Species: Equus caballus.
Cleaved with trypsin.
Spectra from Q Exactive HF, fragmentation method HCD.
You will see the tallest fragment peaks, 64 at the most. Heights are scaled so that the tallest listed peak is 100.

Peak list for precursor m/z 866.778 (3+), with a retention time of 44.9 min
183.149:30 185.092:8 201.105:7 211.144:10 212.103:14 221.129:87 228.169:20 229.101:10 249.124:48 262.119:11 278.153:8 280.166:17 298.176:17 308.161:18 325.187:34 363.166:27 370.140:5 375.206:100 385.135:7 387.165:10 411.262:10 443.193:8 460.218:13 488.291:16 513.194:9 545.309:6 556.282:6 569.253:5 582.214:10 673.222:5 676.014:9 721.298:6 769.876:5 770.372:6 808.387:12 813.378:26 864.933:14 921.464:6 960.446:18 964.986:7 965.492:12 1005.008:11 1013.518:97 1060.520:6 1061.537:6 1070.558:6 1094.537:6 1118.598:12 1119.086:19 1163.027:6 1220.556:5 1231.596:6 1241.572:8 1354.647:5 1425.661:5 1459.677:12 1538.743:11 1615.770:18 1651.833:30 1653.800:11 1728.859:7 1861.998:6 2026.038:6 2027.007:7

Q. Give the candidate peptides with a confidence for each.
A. TFNPIPSIIGVNNHEC(+57.02)GFLLPMK
Posterior probability: 0.99
Other candidates: none

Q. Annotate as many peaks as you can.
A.
- 278.153: y2
- 375.206: y3
- 488.291: y4
- 965.492: y8
- 1094.537: y9
- 1231.596: y10
- 1459.677: y12
- 1615.770: y14
- 808.387: y14^2
- 1728.859: y15
- 864.933: y15^2
- 921.464: y16^2
- 964.986: y17^2
- 2026.038: y18
- 1013.518: y18^2
- 1118.598: y20^2
- 249.124: b2
- 363.166: b3
- 460.218: b4
- 1005.008: y18-NH3^2
- 1061.537: y19-NH3^2
- 443.193: b4-NH3
- 556.282: b5-NH3
- 221.129: a2
- 183.149: int. PI-CO
- 185.092: int. PS
- 201.105: int. PM-CO
- 211.144: int. PI
- 212.103: int. NP
- 229.101: int. PM
- 262.119: int. FN
- 280.166: int. IPS-H2O
- 298.176: int. IPS
- 325.187: int. NPI
- 411.262: int. IPSI

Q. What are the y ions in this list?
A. y2, y3, y4, y8, y9, y10, y12, y14, y15, y16, y17, y18 and y20.

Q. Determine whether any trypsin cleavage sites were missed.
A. None present.

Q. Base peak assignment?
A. The peak at m/z 375.206 is y3: the last 3 residues (PMK), charge 1+.